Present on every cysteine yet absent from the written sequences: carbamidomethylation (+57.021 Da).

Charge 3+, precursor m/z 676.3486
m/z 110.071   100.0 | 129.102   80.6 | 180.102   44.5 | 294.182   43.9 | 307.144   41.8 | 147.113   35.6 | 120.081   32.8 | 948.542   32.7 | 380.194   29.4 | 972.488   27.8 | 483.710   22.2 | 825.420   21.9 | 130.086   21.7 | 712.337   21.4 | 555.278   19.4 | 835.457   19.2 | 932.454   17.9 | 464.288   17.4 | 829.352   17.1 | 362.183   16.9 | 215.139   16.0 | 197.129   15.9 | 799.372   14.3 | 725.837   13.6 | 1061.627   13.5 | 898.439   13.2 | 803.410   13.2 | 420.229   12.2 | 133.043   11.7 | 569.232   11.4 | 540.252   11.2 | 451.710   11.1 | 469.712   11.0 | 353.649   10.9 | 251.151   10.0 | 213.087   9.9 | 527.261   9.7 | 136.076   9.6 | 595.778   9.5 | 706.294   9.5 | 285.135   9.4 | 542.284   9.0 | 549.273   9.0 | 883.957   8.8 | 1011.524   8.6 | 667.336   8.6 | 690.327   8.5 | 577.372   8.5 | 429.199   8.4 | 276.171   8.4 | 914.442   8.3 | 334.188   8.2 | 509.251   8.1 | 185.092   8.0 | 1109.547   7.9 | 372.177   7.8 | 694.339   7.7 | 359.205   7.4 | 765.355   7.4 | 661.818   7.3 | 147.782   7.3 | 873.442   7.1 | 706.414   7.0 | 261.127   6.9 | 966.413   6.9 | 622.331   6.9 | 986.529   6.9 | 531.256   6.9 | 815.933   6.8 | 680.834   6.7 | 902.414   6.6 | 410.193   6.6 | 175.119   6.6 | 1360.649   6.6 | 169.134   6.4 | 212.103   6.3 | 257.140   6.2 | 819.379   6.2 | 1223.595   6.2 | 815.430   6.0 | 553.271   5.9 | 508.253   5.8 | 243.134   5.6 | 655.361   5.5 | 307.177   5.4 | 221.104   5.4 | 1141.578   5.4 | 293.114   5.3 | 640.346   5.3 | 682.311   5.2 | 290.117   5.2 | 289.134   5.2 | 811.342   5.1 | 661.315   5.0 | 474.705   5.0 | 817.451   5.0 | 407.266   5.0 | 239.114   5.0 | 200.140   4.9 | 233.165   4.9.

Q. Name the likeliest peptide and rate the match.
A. LM(+15.99)HTNSEHLIEEIGIFK
Conf.: high, 99%

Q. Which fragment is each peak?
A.
110.071	immonium H
129.102	y1-18
294.182	y2
307.144	b5^2+
147.113	y1
120.081	immonium F
948.542	y8
380.194	int. EHL
483.710	b8^2+
130.086	y1-17
835.457	y7
932.454	b16-17^2+
464.288	y4
829.352	b7
362.183	int. EHL-18
215.139	int. IE-28
197.129	b2-64
725.837	b12^2+
1061.627	y9
540.252	b9^2+
251.151	int. HL
549.273	b5-64
883.957	y15^2+
577.372	y5
429.199	int. EEIG
276.171	y2-18
334.188	b3-64
372.177	int. IEE
765.355	b7-64
661.818	b11^2+ 13C
706.414	y6
261.127	b2
966.413	b8
815.933	y14^2+ 13C
902.414	b8-64
815.430	y14^2+
243.134	int. IE
655.361	y11-18^2+
221.104	int. HT-18
811.342	b7-18
661.315	b11^2+
474.705	b8-18^2+
817.451	y7-18
407.266	y3
239.114	int. HT

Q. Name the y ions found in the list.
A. y1, y2, y3, y4, y5, y6, y7, y8, y9, y14 and y15.